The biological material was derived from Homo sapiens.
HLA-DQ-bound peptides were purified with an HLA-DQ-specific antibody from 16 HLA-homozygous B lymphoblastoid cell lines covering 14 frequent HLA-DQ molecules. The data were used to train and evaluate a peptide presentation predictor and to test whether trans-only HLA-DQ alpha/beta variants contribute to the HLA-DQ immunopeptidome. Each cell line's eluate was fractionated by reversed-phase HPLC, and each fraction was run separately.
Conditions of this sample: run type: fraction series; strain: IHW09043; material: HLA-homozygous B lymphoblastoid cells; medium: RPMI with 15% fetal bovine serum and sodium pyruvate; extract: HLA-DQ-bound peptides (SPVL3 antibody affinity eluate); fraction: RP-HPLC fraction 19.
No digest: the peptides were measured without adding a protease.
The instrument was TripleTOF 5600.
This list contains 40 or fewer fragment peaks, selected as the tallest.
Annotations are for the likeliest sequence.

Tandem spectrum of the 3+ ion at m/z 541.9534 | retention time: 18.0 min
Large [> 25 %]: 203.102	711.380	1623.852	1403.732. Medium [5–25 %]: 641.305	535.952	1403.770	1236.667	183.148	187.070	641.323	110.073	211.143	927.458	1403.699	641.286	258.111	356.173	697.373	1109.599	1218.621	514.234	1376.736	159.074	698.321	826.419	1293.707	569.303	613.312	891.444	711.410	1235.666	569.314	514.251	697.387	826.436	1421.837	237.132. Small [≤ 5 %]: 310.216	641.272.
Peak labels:
mz,ion
203.102,y2
697.387,y7
187.070,b2
258.111,b3
641.305,b6
698.321,b7
826.419,b8
927.458,b9
569.303,b11^2
1236.667,b12
1293.707,b13
711.380,b14^2
1403.732,b14-H2O
159.074,a2
613.312,a6
535.952,parent-H2O^3
1623.852,parent
183.148,int. PI-CO
211.143,int. PI
237.132,int. HV
356.173,int. AFH
110.073,Imm-H
Interpretation: GEAFHVGKTPIVGQPS, probability 99%
Mods: none
Chemical formula: C73H114N20O22
Theoretical neutral mass: 1622.8417 Da
Bond coverage: 10 of 15
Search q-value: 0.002
Precursor neutral mass: 1622.838 Da
Residues the ladder does not order: G1-E2, F4-V6, P10-I11, P15-S16